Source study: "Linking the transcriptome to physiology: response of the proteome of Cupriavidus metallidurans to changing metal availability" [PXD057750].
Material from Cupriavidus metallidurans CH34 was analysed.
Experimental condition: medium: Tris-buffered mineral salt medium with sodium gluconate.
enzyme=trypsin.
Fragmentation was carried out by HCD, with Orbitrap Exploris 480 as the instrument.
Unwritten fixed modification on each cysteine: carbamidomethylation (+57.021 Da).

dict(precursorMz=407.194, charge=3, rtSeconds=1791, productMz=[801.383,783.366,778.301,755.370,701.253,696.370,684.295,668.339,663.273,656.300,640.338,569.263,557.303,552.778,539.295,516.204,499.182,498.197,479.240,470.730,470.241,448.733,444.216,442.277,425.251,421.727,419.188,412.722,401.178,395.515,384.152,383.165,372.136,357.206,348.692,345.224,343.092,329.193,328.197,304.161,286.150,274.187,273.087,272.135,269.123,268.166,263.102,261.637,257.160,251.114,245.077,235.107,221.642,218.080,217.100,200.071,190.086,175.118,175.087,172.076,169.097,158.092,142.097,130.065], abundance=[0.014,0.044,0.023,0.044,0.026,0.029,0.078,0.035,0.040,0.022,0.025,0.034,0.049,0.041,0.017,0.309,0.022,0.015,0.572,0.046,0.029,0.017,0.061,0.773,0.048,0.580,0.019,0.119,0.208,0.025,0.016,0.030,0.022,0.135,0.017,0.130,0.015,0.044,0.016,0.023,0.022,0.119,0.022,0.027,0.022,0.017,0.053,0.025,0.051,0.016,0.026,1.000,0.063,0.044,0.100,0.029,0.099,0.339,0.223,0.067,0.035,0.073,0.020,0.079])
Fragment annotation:
175.118 y1 +R
274.187 y2 +V
345.224 y3 +A
442.277 y4 +P
221.642 y4²⁺
557.303 y5 +D
357.206 y6²⁺ +R
421.727 y7²⁺ +E
479.240 y8²⁺ +D
552.778 y9²⁺ +F
263.102 b2 +DF
663.273 b5 +DER
778.301 b6 +D
158.092 y1-NH3
257.160 y2-NH3
328.197 y3-NH3
425.251 y4-NH3
539.295 y5-H2O
348.692 y6-NH3²⁺
412.722 y7-H2O²⁺
470.730 y8-NH3²⁺
235.107 a2
169.097 PA internal
245.077 DE internal
268.166 PAV internal
272.135 RD internal
286.150 ER internal
383.165 DER-H2O internal
401.178 DER internal
516.204 DERD internal
Best match: DFDERDPAVR
Conf.: 0.99
Modified residues: none; Elemental formula: C51H78N16O19; Theoretical neutral mass: 1218.5629 Da; Matched intensity: 78%; Bond coverage: 9 of 9; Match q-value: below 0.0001; Source protein: Phosphoenolpyruvate synthase (pps, Q1LNE0); Residues: 727-736; Taxon: Cupriavidus metallidurans; Neutral mass: 1218.560 Da